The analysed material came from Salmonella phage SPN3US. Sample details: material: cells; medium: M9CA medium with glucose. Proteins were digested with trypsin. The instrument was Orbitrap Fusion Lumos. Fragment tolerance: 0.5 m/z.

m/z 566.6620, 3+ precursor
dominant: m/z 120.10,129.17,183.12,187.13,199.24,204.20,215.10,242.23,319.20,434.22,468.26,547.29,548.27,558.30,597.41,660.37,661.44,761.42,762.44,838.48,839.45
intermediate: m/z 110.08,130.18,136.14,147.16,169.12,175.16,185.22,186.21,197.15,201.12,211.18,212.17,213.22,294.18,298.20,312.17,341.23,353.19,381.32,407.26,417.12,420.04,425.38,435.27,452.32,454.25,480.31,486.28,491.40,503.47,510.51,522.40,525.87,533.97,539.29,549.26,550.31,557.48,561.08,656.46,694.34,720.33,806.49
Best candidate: IKPITLGDVTIIDDGK
P(correct): 99%
PTMs: none | Chemical formula: C76H132N18O25 | Calculated mass: 1696.9611 Da | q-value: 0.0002 | Neutral mass: 1696.964 Da | Residues whose order the peaks leave open: I1-K2, P3-I4, T5-D8
Peak annotations: y_1-H2O 129.17, y_1 147.16, y_2-NH3 187.13, y_2 204.20, b_2 242.23, y_3 319.20, b_8(2+) 420.04, y_4 434.22, b_4 452.32, y_5 547.29, y_5 M+1 548.27, y_6 660.37, y_6 M+1 661.44, y_7 761.42, y_7 M+1 762.44, b_8 838.48, b_8 M+1 839.45